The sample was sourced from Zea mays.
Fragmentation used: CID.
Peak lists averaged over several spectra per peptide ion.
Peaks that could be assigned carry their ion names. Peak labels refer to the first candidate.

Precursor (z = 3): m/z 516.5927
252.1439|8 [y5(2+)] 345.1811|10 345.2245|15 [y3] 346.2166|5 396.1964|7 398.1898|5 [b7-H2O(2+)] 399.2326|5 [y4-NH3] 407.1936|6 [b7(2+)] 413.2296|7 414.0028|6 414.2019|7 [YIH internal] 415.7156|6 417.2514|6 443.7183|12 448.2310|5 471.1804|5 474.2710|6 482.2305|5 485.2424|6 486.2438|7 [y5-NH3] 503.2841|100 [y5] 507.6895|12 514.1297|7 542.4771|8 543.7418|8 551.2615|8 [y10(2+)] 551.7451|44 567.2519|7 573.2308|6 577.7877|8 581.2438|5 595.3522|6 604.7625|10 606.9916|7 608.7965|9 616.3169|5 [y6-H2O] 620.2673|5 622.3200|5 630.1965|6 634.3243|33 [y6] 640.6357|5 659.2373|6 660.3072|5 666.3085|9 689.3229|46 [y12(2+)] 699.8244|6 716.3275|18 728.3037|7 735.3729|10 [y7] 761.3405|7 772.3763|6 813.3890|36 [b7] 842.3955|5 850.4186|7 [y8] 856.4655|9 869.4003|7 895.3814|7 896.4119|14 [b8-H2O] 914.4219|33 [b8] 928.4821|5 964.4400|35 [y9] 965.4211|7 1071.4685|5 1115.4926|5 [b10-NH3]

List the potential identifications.
GLYIHNDTMSALGR - very strong

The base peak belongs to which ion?
Identity of m/z 503.2841: y5 - the last 5 residues (SALGR), charge 1+.

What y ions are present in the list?
y3, y5, y6, y7, y8, y9, y10 and y12.